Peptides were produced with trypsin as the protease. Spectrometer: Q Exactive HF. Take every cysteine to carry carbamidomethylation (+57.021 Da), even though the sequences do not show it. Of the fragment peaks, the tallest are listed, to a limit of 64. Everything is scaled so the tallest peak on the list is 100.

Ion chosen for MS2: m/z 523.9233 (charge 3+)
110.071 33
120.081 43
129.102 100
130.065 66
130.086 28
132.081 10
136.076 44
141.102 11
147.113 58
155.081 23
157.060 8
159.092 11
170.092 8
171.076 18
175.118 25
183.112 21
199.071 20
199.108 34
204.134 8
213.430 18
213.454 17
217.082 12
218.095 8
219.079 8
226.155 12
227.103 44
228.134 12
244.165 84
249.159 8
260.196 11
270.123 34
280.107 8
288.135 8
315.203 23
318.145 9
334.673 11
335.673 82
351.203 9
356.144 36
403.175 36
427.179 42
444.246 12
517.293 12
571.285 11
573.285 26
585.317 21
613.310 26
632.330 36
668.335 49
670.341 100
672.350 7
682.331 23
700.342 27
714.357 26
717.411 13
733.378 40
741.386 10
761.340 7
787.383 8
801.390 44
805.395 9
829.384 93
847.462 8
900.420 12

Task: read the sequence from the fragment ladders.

The precursor at m/z 523.9233 with charge 3+ has a neutral mass of 1568.748 Da.

Reading the y ions from the C-terminus, with water plus a proton (19.018) as the start:
y1 147.113: +128.095 = K
y2 244.165: +97.052 = P
y3 315.203: +71.038 = A
y4 444.246: +129.043 = E
y5 573.285: +129.039 = E
y6 670.341: +97.056 = P
y7 741.386: +71.045 = A
The gap from the last y ion to the whole peptide (MH+) is 828.37, which corresponds to a gap that this step does not resolve

From the N-terminus, the b series, with one proton (1.007) as its origin:
b 403.175: +402.168 = a gap that this step does not resolve
b 613.310: +210.135 = possibly L/I + P (order not shown)
b 700.342: +87.032 = S
b 829.384: +129.042 = E
b 900.420: +71.036 = A

Result: (402.168 Da)(210.135 Da)SEAPEEAPK, incomplete where a mass is shown.

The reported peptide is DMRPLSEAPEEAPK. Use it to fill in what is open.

The gap of 402.168 is DMR, calculated 402.169.
The gap of 210.135 is PL, calculated 210.137.
Whole peptide: calculated 1568.750 Da, measured 1568.748.

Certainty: secure, 99%
Interpreted peaks: 129.10 y1-H2O, 130.09 y1-NH3, 147.11 y1, 219.08 a2, 226.16 y2-H2O, 244.17 y2, 315.20 y3, 335.67 y6(2+), 356.14 PEE internal, 403.18 b3, 427.18 EAPE internal, 444.25 y4, 573.29 y5, 585.32 a5, 613.31 b5, 670.34 y6, 672.35 a6, 682.33 b6-H2O, 700.34 b6, 741.39 y7, 801.39 a7, 829.38 b7, 900.42 b8